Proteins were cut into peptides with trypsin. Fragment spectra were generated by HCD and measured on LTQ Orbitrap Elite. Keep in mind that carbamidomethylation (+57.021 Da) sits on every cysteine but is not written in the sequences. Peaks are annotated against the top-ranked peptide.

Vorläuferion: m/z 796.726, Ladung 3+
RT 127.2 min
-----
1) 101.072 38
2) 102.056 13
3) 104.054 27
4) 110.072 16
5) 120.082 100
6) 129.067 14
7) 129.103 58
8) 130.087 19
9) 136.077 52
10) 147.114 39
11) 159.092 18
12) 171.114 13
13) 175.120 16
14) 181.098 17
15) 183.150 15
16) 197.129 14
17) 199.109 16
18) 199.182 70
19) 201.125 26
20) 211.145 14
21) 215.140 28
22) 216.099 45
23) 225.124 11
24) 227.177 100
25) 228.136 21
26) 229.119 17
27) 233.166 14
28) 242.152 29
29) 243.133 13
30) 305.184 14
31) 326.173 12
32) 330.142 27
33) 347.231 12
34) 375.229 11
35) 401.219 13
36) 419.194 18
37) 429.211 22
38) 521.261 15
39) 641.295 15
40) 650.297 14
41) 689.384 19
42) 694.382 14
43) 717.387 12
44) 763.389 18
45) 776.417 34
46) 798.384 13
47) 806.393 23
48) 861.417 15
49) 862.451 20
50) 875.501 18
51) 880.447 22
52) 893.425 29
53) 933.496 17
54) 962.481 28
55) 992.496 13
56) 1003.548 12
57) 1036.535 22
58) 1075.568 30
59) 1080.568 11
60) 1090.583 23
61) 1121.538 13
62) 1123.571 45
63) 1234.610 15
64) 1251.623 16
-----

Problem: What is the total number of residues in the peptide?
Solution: It has 22 residues.

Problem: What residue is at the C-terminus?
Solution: Lysine, symbol K.

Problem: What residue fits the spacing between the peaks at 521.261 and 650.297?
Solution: Here the gap is 129.036, a match for glutamate (E) with its residue mass of 129.043.

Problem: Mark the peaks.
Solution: immonium Q at 101.07, immonium E at 102.06, y1-H2O at 129.10, y1-NH3 at 130.09, y1 at 147.11, immonium W at 159.09, b2 at 216.10, y3 at 305.18, b3 at 330.14, a4 at 401.22, b4 at 429.21, y5 at 521.26, y6 at 650.30, y8 at 806.39, y9 at 893.43, y10 at 992.50, y11 at 1121.54

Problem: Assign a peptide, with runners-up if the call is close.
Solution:
#1 SQNVPIDWEVVEVSGVESETGK (prob. 99%)
Probably co-isolated: LLIQSGVYDQVVEK [z=2] - b2 at 227.18, y7 at 880.45, y9 at 1036.54, y10 at 1123.57, y11 at 1251.62